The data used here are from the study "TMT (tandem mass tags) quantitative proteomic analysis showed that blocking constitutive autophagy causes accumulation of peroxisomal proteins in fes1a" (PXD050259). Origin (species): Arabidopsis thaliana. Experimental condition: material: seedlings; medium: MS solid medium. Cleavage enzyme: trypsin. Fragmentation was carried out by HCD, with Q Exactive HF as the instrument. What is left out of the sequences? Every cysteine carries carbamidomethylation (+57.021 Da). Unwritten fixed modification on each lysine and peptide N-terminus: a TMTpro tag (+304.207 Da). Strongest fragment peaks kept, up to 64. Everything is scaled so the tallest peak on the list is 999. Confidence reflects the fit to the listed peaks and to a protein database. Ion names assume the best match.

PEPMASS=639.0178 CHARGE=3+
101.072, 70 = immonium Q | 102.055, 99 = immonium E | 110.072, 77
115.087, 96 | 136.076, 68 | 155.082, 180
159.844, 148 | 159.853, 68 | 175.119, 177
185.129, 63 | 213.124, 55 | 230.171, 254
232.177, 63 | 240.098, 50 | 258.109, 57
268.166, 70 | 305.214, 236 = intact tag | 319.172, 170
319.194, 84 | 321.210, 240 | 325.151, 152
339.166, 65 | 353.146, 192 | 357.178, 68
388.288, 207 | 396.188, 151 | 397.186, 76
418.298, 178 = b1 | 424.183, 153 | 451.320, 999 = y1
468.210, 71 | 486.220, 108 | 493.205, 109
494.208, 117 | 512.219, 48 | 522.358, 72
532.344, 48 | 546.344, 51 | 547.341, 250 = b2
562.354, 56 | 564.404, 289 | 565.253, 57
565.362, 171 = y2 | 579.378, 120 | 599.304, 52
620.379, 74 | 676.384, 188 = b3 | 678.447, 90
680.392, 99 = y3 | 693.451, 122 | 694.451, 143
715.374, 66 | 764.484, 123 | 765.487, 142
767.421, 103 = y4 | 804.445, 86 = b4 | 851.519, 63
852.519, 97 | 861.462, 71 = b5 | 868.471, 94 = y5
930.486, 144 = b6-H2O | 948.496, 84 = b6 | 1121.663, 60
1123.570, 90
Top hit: LEEQGSVTSDNK (strong)
Modifications: only the fixed ones | Molecular formula: C68[13C]14H137N17[15N]4O30 | Precursor mass error: +6.5 ppm | Share of listed intensity explained: 35% | Backbone bonds with an ion: 11 of 11 | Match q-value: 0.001